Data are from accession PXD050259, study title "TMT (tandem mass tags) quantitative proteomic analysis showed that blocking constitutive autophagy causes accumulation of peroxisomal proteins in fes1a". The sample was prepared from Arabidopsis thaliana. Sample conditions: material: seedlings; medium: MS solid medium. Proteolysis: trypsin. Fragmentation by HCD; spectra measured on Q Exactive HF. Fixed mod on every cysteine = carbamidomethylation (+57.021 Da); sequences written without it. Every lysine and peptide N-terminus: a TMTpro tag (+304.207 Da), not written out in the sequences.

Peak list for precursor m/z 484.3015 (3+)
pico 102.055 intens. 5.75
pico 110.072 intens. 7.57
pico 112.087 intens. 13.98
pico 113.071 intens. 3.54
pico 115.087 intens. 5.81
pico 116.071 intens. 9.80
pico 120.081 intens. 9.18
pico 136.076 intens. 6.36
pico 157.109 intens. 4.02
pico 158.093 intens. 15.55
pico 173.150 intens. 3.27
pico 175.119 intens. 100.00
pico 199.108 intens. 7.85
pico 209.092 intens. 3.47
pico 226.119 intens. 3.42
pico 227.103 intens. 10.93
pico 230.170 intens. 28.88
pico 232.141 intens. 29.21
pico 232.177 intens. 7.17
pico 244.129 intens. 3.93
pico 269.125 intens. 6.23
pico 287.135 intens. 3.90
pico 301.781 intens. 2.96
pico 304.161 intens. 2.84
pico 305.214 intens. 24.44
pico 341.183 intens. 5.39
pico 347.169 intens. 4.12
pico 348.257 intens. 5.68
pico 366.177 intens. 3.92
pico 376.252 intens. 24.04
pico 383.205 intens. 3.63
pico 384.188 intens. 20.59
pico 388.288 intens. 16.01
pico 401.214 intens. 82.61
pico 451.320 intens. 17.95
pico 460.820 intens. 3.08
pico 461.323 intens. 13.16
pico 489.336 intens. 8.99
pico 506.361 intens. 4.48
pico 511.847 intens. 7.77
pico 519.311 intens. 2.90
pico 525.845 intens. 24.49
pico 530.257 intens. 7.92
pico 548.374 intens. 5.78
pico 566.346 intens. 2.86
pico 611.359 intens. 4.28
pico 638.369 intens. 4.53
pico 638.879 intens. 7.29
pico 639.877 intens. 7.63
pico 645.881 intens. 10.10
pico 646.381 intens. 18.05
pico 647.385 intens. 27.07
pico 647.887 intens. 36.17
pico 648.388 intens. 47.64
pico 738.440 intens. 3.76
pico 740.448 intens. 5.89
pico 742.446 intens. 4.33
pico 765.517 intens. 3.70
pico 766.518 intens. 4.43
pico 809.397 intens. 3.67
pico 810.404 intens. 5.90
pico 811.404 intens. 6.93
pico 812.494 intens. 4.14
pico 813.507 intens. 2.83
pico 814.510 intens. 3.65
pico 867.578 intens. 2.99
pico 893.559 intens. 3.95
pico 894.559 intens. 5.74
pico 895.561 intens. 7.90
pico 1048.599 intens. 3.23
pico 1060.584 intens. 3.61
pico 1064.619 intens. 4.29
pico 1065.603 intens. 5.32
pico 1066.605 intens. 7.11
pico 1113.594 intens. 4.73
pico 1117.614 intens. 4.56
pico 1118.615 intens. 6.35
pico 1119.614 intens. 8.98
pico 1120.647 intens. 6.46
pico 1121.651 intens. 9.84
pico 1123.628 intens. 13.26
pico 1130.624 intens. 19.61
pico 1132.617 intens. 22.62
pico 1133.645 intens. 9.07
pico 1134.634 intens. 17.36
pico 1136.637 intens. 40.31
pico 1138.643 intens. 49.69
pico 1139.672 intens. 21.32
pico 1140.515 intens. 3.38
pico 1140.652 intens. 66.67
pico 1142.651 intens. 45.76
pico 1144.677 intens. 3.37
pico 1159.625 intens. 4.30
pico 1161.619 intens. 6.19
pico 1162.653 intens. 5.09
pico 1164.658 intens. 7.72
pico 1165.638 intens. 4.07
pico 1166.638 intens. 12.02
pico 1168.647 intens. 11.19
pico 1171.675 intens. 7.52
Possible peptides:
1. ALKEPER - 99%
Chemical formula: C52[13C]14H113N13[15N]4O18; Precursor mass error: +1.8 ppm; Matched intensity: 29%; Backbone bonds with an ion: 6 of 6; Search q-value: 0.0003; Order not fixed by the main ion series: none
Annotation:
* 102.055 = imm E
* 112.087 = imm R-NH3
* 157.109 = y1-H2O
* 158.093 = y1-NH3
* 175.119 = y1
* 287.135 = y2-NH3
* 304.161 = y2
* 305.214 = cleaved tag
* 348.257 = a1
* 376.252 = b1
* 383.205 = y3-H2O
* 384.188 = y3-NH3
* 401.214 = y3
* 461.323 = b3++
* 489.336 = b2
* 525.845 = b4++
* 530.257 = y4